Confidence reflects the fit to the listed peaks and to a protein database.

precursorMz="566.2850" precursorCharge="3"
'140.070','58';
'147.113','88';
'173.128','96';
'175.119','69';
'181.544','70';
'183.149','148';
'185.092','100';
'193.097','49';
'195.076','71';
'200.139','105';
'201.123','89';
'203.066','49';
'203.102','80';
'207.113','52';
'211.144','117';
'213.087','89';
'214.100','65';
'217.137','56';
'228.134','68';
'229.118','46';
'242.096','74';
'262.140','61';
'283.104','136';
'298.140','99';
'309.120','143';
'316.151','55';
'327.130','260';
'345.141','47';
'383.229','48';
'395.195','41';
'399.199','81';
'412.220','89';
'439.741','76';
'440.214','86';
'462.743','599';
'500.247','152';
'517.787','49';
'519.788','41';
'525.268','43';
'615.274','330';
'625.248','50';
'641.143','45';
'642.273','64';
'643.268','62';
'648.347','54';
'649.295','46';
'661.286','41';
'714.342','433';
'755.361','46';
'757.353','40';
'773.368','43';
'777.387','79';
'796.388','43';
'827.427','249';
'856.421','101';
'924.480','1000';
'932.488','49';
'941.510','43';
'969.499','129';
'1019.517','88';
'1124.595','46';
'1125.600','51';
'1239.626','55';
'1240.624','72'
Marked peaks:
mz,ion
924.480,y8
462.743,y8^2+
714.342,y6
615.274,y5
327.130,b3-H2O
827.427,y7
500.247,y4
183.149,internal-LP-CO
211.144,internal-LP
200.139,internal-NL-CO
298.140,internal-LDS-H2O
173.128,internal-SL-CO
213.087,b2-H2O
201.123,internal-SL
147.113,y1
440.214,b4-H2O
399.199,y3
203.102,a2
1240.624,y11 isotope
228.134,internal-NL
642.273,b6-H2O
262.140,y2
316.151,internal-LDS
1239.626,y11
1125.600,y10 isotope
203.066,internal-DS
345.141,b3
755.361,b7-H2O
1124.595,y10
229.118,internal-LD
773.368,b7
Peptide: ETNLDSLPLVDTHS(+27.99)K [very likely]
Formula: C72H117N19O28
Monoisotopic mass: 1695.8315 Da
Precursor error: +1.0 ppm
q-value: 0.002
From protein: Vimentin (VIM, P08670)
Observed mass: 1695.833 Da
Residues whose order the peaks leave open: E1-N3, S6-L7

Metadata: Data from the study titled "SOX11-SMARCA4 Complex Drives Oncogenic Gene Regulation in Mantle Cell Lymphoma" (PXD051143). Biological source: Homo sapiens. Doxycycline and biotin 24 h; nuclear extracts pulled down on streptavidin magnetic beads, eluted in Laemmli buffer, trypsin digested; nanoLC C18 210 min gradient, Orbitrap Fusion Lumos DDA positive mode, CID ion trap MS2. Recorded for this sample: strain: JVM2; material: nuclear protein extract; genotype: BioID2 only (control); treatment: doxycycline 0.1 ug/mL and biotin 50 uM; time: 24 h; extract: streptavidin pull-down of biotinylated proteins. Protease: trypsin. Instrument: Orbitrap Fusion Lumos (fragmentation by HCD).